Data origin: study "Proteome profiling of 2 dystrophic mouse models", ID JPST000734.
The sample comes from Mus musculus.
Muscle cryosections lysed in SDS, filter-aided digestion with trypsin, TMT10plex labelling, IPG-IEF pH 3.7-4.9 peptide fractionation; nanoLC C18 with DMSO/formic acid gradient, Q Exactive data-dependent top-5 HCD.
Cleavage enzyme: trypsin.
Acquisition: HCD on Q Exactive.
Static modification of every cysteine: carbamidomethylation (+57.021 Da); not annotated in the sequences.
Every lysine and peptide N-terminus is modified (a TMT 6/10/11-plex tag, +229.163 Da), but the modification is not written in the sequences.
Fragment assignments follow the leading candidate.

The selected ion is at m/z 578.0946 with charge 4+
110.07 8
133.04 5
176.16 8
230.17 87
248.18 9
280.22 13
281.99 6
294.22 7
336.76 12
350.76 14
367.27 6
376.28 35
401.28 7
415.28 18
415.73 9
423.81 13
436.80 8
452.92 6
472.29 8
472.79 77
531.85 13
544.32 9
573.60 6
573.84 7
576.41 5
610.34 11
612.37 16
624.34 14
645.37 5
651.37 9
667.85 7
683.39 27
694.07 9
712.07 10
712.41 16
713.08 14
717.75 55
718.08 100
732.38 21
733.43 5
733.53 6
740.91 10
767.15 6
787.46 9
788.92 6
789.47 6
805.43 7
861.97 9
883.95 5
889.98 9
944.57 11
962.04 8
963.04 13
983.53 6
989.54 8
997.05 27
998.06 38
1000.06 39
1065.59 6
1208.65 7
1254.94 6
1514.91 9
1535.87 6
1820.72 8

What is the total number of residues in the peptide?
11 residues in total.

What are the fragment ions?
376.28: y1+ +K, 733.53: y2+ +K, 367.27: y2++, 423.81: y3++ +L, 531.85: y5++ +SE, 683.39: y7++ +E[Methyl]C, 740.91: y8++ +D, 805.43: y9++ +E, 861.97: y10++ +L, 294.22: b1++ +K, 350.76: b2++ +L, 415.28: b3++ +E, 944.57: b4+ +D, 472.79: b4++, 544.32: b5++ +E[Methyl], 624.34: b6++ +C, 667.85: b7++ +S, 732.38: b8++ +E, 788.92: b9++ +L, 645.37: b10+++ +K, 573.60: p-H2O++++, 133.04: immonium C(cam), 230.17: cleaved tag, 573.84: p-H2O++++ isotope

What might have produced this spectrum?
KLEDE[Methyl]CSELKK
Probability correct: 85%

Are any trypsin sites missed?
Yes: after K1 and K10 (2 in all).

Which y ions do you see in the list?
y1, y2, y3, y5, y7, y8, y9 and y10.

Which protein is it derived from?
Myosin-2 (Myh2, G3UW82), residues 949 to 959 (not unique: other genes encoding it, 6).